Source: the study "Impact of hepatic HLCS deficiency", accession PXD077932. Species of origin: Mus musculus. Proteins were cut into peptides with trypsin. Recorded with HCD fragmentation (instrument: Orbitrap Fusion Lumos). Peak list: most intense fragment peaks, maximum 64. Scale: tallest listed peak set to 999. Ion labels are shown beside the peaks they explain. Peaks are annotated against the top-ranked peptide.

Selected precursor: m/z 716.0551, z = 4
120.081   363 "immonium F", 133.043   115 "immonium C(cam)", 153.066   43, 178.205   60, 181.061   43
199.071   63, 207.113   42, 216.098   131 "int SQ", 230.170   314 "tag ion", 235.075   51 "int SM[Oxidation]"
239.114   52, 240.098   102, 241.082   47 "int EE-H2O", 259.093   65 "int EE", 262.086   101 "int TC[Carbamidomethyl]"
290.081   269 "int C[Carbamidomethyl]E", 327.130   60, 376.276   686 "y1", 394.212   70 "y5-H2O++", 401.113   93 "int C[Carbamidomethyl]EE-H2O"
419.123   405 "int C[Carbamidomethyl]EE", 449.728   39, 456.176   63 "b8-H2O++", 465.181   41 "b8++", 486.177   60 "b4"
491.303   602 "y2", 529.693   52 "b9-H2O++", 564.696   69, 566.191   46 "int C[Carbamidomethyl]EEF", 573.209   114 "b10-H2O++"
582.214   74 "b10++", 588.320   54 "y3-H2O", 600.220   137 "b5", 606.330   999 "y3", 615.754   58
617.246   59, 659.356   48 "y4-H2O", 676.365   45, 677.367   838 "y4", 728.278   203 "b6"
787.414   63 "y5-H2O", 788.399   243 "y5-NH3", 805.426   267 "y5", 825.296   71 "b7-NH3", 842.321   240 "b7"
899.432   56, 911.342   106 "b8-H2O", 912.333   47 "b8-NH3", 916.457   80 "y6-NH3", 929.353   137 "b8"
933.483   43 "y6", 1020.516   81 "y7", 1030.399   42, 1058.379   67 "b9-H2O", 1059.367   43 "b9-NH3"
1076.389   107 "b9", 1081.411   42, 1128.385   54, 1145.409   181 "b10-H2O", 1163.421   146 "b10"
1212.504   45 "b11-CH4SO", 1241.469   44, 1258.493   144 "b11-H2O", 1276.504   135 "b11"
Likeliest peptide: STC[Carbamidomethyl]HNQNSM[Oxidation]SIC[Carbamidomethyl]EEFSQQADDK[TMT6plex]
Chance of being right: 99%
Alternatives: none
Mods: carbamidomethylation on C3, oxidation on M9, carbamidomethylation on C12 and a TMT 6/10/11-plex tag on K22 | Theoretical neutral mass: 2860.1901 Da | Error: +0.4 ppm | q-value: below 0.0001 | Organism: Mus musculus | Precursor neutral mass: 2860.191 Da